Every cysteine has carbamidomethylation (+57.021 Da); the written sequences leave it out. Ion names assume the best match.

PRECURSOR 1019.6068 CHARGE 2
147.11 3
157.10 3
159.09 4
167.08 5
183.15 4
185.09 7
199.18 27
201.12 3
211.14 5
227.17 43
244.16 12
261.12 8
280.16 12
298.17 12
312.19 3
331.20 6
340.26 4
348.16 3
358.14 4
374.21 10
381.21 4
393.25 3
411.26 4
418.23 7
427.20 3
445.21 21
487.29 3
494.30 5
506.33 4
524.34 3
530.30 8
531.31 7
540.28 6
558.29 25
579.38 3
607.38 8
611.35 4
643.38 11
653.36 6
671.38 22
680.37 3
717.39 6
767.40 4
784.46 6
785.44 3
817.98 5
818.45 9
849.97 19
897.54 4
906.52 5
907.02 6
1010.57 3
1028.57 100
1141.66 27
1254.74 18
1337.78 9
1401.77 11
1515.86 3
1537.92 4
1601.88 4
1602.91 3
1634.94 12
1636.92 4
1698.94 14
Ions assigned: 147.11 [y1], 244.16 [y2], 331.20 [y3], 418.23 [y4], 531.31 [y5], 717.39 [y6], 1028.57 [y9], 1141.66 [y10], 1254.74 [y11], 1401.77 [y12], 1601.88 [y14], 1698.94 [y15], 849.97 [y15²⁺], 906.52 [y16²⁺], 227.17 [b2], 340.26 [b3], 524.34 [b5], 784.46 [b7], 897.54 [b8], 1010.57 [y9-H2O], 1337.78 [y12-CH4SO], 1634.94 [y15-CH4SO], 817.98 [y15-CH4SO²⁺], 506.33 [b5-H2O], 199.18 [a2], 157.10 [int. PS-CO], 167.08 [int. PS-H2O], 183.15 [int. LP-CO], 185.09 [int. PS], 201.12 [int. SL], 211.14 [int. LP], 261.12 [int. LM[+15.9949]], 280.16 [int. LPS-H2O], 298.17 [int. LPS], 312.19 [int. PLT], 348.16 [int. SLM[+15.9949]], 374.21 [int. LM[+15.9949]L], 411.26 [int. ILPS], 445.21 [int. PSLM[+15.9949]], 487.29 [int. LM[+15.9949]LL], 558.29 [int. PSLM[+15.9949]L], 611.35 [int. PLTWL], 671.38 [int. PSLM[+15.9949]LL], 159.09 [immonium W], 907.02 [y16²⁺ 13C]
Possible peptides:
- IILPSLM[+15.9949]LLPLTWLSSPK 99%
Bonds covered: 14 of 17; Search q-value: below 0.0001; Observed mass: 2037.199 Da

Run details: Biological source: Mus musculus. Conditions of this sample: genotype: wild type. Proteins were subjected to digestion with trypsin. The measurements used Q Exactive Plus as the mass spectrometer and HCD for fragmentation.